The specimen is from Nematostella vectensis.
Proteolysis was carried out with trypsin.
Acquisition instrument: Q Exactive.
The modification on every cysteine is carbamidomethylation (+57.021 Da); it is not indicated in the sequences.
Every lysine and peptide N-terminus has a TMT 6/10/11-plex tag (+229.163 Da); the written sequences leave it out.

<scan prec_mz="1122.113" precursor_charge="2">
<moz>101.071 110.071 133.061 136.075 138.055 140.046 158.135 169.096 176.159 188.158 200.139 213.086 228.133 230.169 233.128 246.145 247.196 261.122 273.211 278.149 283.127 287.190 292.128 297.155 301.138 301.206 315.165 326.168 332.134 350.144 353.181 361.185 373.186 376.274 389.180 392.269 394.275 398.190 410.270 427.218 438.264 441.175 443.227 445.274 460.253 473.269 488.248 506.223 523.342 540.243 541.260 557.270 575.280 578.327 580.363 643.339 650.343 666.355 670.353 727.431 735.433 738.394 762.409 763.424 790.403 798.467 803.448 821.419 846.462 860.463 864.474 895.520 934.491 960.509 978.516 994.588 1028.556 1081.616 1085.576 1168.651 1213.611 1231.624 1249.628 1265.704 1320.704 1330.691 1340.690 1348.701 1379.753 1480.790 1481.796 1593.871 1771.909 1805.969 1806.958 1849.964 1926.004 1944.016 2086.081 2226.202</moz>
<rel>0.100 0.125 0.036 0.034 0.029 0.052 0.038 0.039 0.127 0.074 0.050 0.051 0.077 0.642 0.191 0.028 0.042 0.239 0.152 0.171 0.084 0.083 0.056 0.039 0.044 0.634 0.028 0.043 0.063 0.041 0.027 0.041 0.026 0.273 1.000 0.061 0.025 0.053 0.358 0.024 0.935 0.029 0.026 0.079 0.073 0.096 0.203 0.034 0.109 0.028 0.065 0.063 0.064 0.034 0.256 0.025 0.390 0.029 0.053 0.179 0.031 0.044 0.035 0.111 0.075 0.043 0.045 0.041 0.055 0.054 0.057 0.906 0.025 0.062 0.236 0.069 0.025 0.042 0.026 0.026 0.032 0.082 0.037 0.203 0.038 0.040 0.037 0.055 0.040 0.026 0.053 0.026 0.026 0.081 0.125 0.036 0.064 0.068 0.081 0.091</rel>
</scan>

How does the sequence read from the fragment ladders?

The uncharged mass of the precursor at m/z 1122.113 (2+) is 2242.211 Da.

Take water plus a proton (19.018) as the start and read the y series from the C-terminus:
y1 376.274: +357.256 = K(+229.16)
y2 523.342: +147.068 = F
y3 580.363: +57.021 = G
y4 727.431: +147.068 = F
y5 798.467: +71.036 = A
y6 895.520: +97.053 = P
y7 994.588: +99.068 = V
y8 1081.616: +87.028 = S
y9 1168.651: +87.035 = S
y10 1265.704: +97.053 = P
y11 1379.753: +114.049 = N
y12 1480.790: +101.037 = T
y13 1593.871: +113.081 = L/I
y15 1805.969: +212.098 = maybe D + P; order not shown
Last y -> MH+ (whole peptide): 437.25 = maybe A + H, after taking off the terminal +229.16; order not shown

b series read N-terminus first; origin at a proton (1.007):
b1 301.206: +300.199 = A with the terminal +229.16
b2 438.264: +137.058 = H
b4 650.343: +212.079 = maybe D + P; order not shown
b5 763.424: +113.081 = L/I
b6 864.474: +101.050 = T
b7 978.516: +114.042 = N
b(n) 1249.628: +271.112 = maybe D + R; order not shown
b(n) 1348.701: +99.073 = V

Together the steps give AH<gap 212.079>LTNPSSVPAFGFK, with each open stretch written as its mass. Read L as L or I.

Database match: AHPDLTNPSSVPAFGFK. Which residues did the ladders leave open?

Gap 212.079 -> PD (212.080)
Its calculated mass is 2242.215 Da, and the precursor gives 2242.211.

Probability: 99%
Fragment annotation: 110.071 (immonium H); 169.096 (internal PA); 213.086 (internal PD); 230.169 (tag ion); 273.211 (a1); 301.206 (b1); 326.168 (internal PDL); 350.144 (internal HPD); 373.186 (internal PAFG); 376.274 (y1); 410.270 (a2); 427.218 (internal PDLT); 438.264 (b2); 523.342 (y2); 541.260 (internal PDLTN); 580.363 (y3); 650.343 (b4); 727.431 (y4); 735.433 (a5); 763.424 (b5); 798.467 (y5); 846.462 (b6-H2O); 864.474 (b6); 895.520 (y6); 960.509 (b7-H2O); 978.516 (b7); 994.588 (y7); 1081.616 (y8); 1168.651 (y9); 1231.624 (b10-H2O); 1249.628 (b10); 1265.704 (y10); 1320.704 (a11); 1330.691 (b11-H2O); 1348.701 (b11); 1379.753 (y11); 1480.790 (y12); 1593.871 (y13); 1805.969 (y15); 1806.958 (y15 13C)